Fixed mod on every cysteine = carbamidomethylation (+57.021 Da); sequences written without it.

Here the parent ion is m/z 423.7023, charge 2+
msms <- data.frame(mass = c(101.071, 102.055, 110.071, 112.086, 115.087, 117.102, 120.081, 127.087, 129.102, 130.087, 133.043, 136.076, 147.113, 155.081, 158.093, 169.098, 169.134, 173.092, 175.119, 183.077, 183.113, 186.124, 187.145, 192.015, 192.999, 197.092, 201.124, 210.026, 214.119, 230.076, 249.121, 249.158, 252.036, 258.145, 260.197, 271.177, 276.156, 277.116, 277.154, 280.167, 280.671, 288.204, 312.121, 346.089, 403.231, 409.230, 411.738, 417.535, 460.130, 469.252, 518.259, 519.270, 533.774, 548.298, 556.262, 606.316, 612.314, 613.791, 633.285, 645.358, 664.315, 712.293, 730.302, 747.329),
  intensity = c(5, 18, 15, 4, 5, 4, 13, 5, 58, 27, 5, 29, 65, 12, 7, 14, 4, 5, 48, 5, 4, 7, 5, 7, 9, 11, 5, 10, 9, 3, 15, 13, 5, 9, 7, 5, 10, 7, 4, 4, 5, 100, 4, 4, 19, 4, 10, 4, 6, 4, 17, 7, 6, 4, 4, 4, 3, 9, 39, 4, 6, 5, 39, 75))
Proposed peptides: {"VNDDDIR": "very high"}
Error: +2.5 ppm
Intensity explained: 45%
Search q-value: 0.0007
Residues whose order the peaks leave open: none
Ion assignments: y2 = 288.204, y6 = 747.329, y1 = 175.119, y5 = 633.285, y6-NH3 = 730.302, y3 = 403.231, y4 = 518.259, b2-NH3 = 197.092, b2 = 214.119, y1-NH3 = 158.093, a2 = 186.124, int NDDD = 460.130, y2-NH3 = 271.177, Imm-R-NH3 = 112.086, int DDD = 346.089, b3-NH3 = 312.121, int ND = 230.076

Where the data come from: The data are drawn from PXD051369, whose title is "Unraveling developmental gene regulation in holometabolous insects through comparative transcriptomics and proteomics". Taxonomy: Bombyx mori. Experimental condition: material: whole animal; time: pupa, day 3 post-pupation; stage: pupa. For digestion, trypsin was used. These are HCD spectra acquired on Orbitrap Exploris 480.